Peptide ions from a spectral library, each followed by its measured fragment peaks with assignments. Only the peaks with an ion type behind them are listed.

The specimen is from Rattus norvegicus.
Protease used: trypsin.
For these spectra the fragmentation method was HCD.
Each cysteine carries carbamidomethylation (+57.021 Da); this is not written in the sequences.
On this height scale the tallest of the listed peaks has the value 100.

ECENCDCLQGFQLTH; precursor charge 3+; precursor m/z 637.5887
picco 968.2596: 29 b7
picco 943.4943: 12 y8
picco 830.4127: 21 y7
picco 813.3916: 62 y7-NH3
picco 812.4023: 12 y7-H2O
picco 808.2237: 13 b6
picco 702.3577: 100 y6
picco 693.1929: 11 b5
picco 675.1866: 11 b5-H2O
picco 645.3350: 17 y5
picco 498.2646: 12 y4
picco 370.2081: 25 y3
picco 343.1637: 34 y6-NH3++
picco 333.1562: 18 internal QGF
picco 272.0713: 24 b2-H2O
picco 257.1248: 32 y2
picco 156.0772: 37 y1
picco 133.0431: 19 imm C(cam)
picco 120.0810: 25 imm F
picco 110.0718: 12 imm H
picco 101.0714: 22 imm Q
Reliability: 99%